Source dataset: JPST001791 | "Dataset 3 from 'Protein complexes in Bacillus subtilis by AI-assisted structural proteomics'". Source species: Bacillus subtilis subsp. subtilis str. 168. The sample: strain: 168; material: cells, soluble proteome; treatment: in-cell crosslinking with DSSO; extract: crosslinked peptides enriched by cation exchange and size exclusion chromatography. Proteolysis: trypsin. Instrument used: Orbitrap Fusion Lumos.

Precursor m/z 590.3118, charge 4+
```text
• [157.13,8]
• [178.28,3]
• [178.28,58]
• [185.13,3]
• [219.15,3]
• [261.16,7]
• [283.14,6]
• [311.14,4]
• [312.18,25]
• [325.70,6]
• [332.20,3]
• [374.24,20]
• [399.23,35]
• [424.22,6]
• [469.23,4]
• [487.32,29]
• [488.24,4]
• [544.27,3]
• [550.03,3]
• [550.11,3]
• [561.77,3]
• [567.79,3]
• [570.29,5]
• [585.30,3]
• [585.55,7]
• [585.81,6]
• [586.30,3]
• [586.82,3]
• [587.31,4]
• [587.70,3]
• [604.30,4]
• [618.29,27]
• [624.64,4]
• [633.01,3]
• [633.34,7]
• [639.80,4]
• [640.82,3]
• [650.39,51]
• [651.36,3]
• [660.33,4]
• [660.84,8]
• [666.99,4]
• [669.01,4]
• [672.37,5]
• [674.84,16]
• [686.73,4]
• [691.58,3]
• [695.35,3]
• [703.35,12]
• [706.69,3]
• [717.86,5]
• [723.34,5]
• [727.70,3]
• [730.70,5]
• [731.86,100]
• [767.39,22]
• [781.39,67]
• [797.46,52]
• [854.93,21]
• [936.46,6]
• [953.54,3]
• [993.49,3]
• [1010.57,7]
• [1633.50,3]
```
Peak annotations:
y2: 261.16
y3: 374.24
y4: 487.32
y5: 650.39
y5²⁺: 325.70
y6: 797.46
y6²⁺: 399.23
y8: 953.54
y9: 1010.57
b2: 185.13
b3: 332.20
b11²⁺: 618.29
b12²⁺: 674.84
b13²⁺: 703.35
b13³⁺: 469.23
b14²⁺: 731.86
b14³⁺: 488.24
b15²⁺: 781.39
b16²⁺: 854.93
b16³⁺: 570.29
b17²⁺: 936.46
b17³⁺: 624.64
b14-NH3²⁺: 723.34
a2: 157.13
prec-H2O⁴⁺: 585.81
int(FY-CO): 283.14
int(FY): 311.14
int(FYL): 424.22
Ranking:
  AIFLTHGHDENIGGVFYLLNK 99%
PTMs: none | Chemical formula: C110H164N28O30 | Calculated mass: 2357.2168 Da | Share of listed intensity explained: 69% | Cleavages seen: 11 of 20 | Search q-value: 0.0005 | Residues whose order the peaks leave open: A1-I2, L4-N11, N20-K21